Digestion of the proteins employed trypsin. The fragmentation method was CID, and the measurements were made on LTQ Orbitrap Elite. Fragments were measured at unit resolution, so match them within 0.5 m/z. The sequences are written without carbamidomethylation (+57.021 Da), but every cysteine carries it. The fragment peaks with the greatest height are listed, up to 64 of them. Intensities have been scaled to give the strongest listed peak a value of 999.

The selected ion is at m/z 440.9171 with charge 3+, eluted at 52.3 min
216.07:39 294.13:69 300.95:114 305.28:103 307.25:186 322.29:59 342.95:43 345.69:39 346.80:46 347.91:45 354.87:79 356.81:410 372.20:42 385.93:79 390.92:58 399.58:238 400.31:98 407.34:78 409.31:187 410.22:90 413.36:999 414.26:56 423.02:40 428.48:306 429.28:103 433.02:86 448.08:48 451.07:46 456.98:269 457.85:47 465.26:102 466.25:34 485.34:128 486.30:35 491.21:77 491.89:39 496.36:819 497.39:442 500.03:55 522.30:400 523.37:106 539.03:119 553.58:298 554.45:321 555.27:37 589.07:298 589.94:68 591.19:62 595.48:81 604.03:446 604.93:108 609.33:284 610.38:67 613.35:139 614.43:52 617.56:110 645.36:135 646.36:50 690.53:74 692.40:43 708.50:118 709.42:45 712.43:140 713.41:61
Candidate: RSGAIQVLSSFR, probability 0.99
Chemical formula: C57H97N19O17
Error: -1.1 ppm
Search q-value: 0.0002
Source protein: Methylcytosine dioxygenase TET2 (TET2, Q6N021)
Residues: 1440-1451
Observed mass: 1319.729 Da
Order not shown by the fragments: R1-A4, F11-R12
Fragment assignments: y5^2+ or y2-NH3 at 305.28, b6^2+ at 307.25, y2 at 322.29, y6^2+ at 354.87, b7^2+ at 356.81, b4 at 372.20, y3 at 409.31, b8^2+ at 413.36, b9^2+ at 456.98, b5 at 485.34, b5 13C at 486.30, y4 at 496.36, y5 at 609.33, y5 13C at 610.38, b6 at 613.35, b6 13C at 614.43, y6 at 708.50, y6 13C at 709.42, b7 at 712.43, b7 13C at 713.41